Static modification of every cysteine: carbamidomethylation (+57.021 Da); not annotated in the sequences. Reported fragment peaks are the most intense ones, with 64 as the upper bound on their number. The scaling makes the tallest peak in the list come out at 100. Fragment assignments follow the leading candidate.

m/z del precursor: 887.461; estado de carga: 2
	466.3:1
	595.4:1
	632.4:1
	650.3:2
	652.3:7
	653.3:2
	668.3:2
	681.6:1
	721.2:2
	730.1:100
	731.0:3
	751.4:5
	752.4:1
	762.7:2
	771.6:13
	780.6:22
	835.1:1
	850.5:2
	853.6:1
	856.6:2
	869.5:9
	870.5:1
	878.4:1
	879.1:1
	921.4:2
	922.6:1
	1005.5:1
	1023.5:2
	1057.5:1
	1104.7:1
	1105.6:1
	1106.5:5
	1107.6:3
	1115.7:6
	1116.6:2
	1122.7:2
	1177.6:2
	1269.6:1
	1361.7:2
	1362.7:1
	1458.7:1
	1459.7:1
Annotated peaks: 652.3: y5 | 751.4: y6 +V | 850.5: y7 +V | 921.4: y8 +A | 1106.5: y10 +GQ | 1361.7: y13 +PSA | 730.1: y14++ +P | 780.6: y15++ +T | 668.3: b7 | 1122.7: b12 | 771.6: y15-H2O++ | 653.3: y5 M+1 | 752.4: y6 M+1 | 922.6: y8 M+1 | 1107.6: y10 M+1 | 1362.7: y13 M+1
Call: ITTPPSAGQAVVGEQYR
ID confidence: 99%
Close rivals: none
Modifications: none; Molecular formula: C77H124N22O26; Bonds covered: 8 of 16; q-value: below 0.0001; Measured neutral mass: 1772.907 Da; Order not fixed by the main ion series: I1-T2, P5-A7, G8-Q9, G13-R17

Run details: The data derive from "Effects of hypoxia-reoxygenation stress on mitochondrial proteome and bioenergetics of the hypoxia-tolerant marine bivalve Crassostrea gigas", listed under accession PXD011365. Material from Magallana gigas was analysed. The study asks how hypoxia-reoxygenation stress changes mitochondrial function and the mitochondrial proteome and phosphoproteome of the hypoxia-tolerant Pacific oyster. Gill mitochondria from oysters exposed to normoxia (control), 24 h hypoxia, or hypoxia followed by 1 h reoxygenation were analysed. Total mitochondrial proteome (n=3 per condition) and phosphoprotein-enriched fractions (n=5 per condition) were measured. Recorded for this sample: material: gill mitochondria; extract: phosphoprotein-enriched mitochondrial proteins. The digesting enzyme was trypsin. The fragment scans are low resolution (about ±0.5 m/z).